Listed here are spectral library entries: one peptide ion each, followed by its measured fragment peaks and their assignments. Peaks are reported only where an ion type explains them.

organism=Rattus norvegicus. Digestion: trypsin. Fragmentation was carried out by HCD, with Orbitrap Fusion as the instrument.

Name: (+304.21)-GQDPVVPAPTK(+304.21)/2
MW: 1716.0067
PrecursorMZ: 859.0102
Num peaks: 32
169.097 2 internal PA
169.133 3 internal PV-CO
197.128 4 internal PV
296.197 3 internal PVV
305.214 8 whole tag
312.155 2 internal DPV
334.241 1 a1
362.236 11 b1
367.197 1 internal PAPT
451.320 21 y1
462.300 5 a2
464.286 1 internal PVVPA
490.294 13 b2
552.367 4 y2
587.310 1 b3-H2O
588.295 2 b3-NH3
605.321 100 b3
631.410 4 y3-H2O
649.420 77 y3
702.374 6 b4
720.457 10 y4
773.447 15 a5
783.432 1 b5-H2O
799.499 4 y5-H2O
801.442 39 b5
817.510 76 y5
872.515 8 a6
900.510 32 b6
916.578 11 y6
1040.605 2 a8
1068.599 5 b8
1112.699 12 y8
Confidence in the match: 99%

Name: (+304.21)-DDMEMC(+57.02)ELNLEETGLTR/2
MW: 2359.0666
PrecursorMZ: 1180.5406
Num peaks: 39
158.092 9 y1-NH3
175.119 47 y1
215.139 7 internal LT
259.140 18 y2-NH3
272.160 7 internal TGL
276.166 16 y2
290.080 6 internal C(+57.02)E
305.214 32 whole tag
372.224 7 y3-NH3
373.209 7 internal TGLT
420.241 80 b1
421.120 6 internal EMC(+57.02)
446.272 30 y4
535.268 100 b2
547.320 73 y5
638.315 7 a3
658.351 5 y6-H2O
666.309 30 b3
676.362 58 y6
767.355 19 a4
795.351 78 b4
805.406 22 y7
918.487 16 y8
926.392 38 b5
1015.507 11 y9-NH3
1032.530 25 y9
1086.423 18 b6
1145.615 43 y10
1171.535 33 precursor-H2O++
1187.473 11 a7
1215.464 35 b7
1274.661 16 y11
1328.548 17 b8
1434.684 24 y12
1442.591 16 b9
1565.727 25 y13
1694.768 10 y14
1825.810 34 y15
1940.836 18 y16
Confidence in the match: 99%

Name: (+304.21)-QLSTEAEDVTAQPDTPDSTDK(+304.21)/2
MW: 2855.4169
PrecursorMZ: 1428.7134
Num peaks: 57
173.092 2 internal TA
213.087 5 internal PD
296.124 2 internal PDT-H2O
300.119 3 internal PDS
305.214 36 whole tag
314.134 6 internal PDT
405.278 19 a1
433.273 100 b1
451.320 91 y1
516.193 4 internal PDSTD
518.362 11 a2
546.357 47 b2
548.336 2 y2-H2O
566.347 29 y2
605.394 3 a3
615.378 5 b3-H2O
633.388 28 b3
667.394 13 y3
706.441 4 a4
716.426 9 b4-H2O
734.436 15 b4
736.417 3 y4-H2O
754.426 54 y4
835.483 7 a5
845.468 5 b5-H2O
863.479 37 b5
869.451 7 y5
906.521 3 a6
916.505 3 b6-H2O
934.516 20 b6
948.496 3 y6-H2O
966.506 60 y6
1035.564 4 a7
1049.542 4 y7-H2O
1063.559 15 b7
1067.553 35 y7
1160.572 3 b8-H2O
1161.571 3 b8-H2O 13C
1178.585 43 b8
1182.580 4 y8
1249.659 3 a9
1261.621 6 y9-H2O
1262.625 6 y9-H2O 13C
1277.653 15 b9
1279.634 53 y9
1360.691 5 b10-H2O
1361.695 7 b10-H2O 13C
1378.701 9 b10
1379.704 10 b10 13C
1390.671 6 y10-NH3
1391.667 7 y10-NH3 13C
1431.725 6 b11-H2O
1449.741 6 b11
1478.731 4 y11
1549.802 2 a12
1577.796 9 b12
1578.800 10 b12 13C
Confidence in the match: 99%